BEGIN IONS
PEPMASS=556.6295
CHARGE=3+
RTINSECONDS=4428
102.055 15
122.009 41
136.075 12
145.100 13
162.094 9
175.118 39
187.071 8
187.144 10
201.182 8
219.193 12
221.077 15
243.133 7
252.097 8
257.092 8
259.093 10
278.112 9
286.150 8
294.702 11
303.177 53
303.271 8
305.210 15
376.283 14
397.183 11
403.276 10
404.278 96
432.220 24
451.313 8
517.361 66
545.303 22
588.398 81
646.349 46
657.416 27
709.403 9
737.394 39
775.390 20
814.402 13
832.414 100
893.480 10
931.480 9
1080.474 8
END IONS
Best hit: [+304.2054]-VIAC[+45.9877]VGETLEQR
Match probability: 99%
Not ruled out: -
PTMs: an iTRAQ 8-plex tag on the N-terminus and methylthio (MMTS) blocking on C4
Theoretical neutral mass: 1666.8689 Da
Precursor error: -1.3 ppm
Precursor neutral mass: 1666.867 Da
Residues whose order the peaks leave open: none
Fragment ions:
Imm-E 102.055
y1 175.118
internal GE 187.071
internal LE 243.133
y2-17 286.150
y2 303.177
whole tag 305.210
a1 376.283
b1 404.278
y3 432.220
b2 517.361
y4 545.303
b3 588.398
y5 646.349
a4 709.403
b4 737.394
y6 775.390
y7-18 814.402
y7 832.414
b6 893.480
y8 931.480
y9 1080.474

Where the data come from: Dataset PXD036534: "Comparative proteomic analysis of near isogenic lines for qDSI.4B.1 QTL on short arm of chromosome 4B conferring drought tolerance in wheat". Taxonomy: Triticum aestivum. Sample details: strain: near-isogenic line pair qDSI.4B.1-8; material: flag leaf; time: 7 days after anthesis; fraction: 8. Proteolytic enzyme: trypsin. MS/MS acquired on Q Exactive HF.